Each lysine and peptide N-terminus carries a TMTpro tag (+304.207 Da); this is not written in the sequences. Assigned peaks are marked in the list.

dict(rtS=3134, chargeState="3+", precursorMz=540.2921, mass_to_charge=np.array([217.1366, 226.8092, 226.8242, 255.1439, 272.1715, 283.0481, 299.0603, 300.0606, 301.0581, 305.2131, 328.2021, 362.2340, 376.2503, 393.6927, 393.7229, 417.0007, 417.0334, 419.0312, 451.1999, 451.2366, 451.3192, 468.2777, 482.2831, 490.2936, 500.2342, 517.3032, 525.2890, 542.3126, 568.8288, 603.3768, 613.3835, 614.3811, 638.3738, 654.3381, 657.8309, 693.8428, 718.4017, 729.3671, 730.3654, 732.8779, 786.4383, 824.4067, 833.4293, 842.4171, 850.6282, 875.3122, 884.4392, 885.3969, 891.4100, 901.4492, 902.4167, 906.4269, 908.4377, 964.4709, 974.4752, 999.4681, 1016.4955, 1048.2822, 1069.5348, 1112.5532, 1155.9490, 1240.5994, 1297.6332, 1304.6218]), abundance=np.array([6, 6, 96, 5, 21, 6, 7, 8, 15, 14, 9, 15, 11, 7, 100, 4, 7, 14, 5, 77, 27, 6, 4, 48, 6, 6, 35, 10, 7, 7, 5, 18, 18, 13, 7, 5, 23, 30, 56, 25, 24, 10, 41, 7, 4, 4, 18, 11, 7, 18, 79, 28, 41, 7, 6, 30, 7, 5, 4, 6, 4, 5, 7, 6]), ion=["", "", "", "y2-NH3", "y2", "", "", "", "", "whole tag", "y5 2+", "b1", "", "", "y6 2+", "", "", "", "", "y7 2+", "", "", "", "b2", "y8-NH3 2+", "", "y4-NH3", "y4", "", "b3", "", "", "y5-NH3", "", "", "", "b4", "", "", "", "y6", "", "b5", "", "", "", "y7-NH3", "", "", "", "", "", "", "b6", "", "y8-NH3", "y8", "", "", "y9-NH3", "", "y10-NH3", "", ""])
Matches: {"GQIDDMLNRPR": "99%"}
PTMs: only the fixed ones
Formula: C61[13C]7H116N20[15N]2O21S
Theoretical neutral mass: 1617.8582 Da
Precursor mass error: -2.3 ppm
Explained intensity: 45%
Cleavages seen: 8 of 10
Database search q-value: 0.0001
From protein: PilZ domain-containing protein (Bd1007, Q6MP57)
Residues: 125-135
Precursor neutral mass: 1617.854 Da

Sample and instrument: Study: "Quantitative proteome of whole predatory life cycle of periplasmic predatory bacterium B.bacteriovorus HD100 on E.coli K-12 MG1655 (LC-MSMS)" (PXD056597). The biological source of the sample is Bdellovibrio bacteriovorus HD100. Experimental condition: strain: HD100 and K-12 MG1655; material: cell pellet; genotype: wild type; medium: Ca/HEPES buffer. The sample was digested using trypsin. Data were collected on Orbitrap Fusion Lumos.